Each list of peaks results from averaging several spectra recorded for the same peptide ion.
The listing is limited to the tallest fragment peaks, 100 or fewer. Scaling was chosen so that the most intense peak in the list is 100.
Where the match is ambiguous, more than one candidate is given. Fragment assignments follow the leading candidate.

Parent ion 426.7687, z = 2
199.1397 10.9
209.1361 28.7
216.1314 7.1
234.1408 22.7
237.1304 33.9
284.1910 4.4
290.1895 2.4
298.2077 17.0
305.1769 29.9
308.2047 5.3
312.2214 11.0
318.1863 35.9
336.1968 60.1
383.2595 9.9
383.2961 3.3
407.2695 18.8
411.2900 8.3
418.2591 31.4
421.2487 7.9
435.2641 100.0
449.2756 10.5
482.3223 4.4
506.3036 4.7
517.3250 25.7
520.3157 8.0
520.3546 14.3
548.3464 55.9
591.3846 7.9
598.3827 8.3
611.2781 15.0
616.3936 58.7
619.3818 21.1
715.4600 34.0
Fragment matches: y2 +SK (234.1408), y3 +A (305.1769), y4 +I (418.2591), y5 +V (517.3250), y6 +V (616.3936), y7 +V (715.4600), b2 +HV (237.1304), b3 +V (336.1968), b4 +V (435.2641), b5 +I (548.3464), b6 +A (619.3818), y2-H2O (216.1314), y6-H2O (598.3827), b3-H2O (318.1863), a2 (209.1361), a3 (308.2047), a4 (407.2695), a5 (520.3546), a6 (591.3846), internal VV (199.1397), internal VIA (284.1910), internal VVV (298.2077), internal VVI (312.2214), internal VVIA (383.2595), internal VVVI (411.2900)
Call: HVVVIASK 0.99
PTMs: none; Calculated monoisotopic mass: 851.5229 Da; Bonds covered: 6 of 7; Residues the ladder does not order: S7-K8

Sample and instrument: Species sampled: Zea mays. These are CID spectra.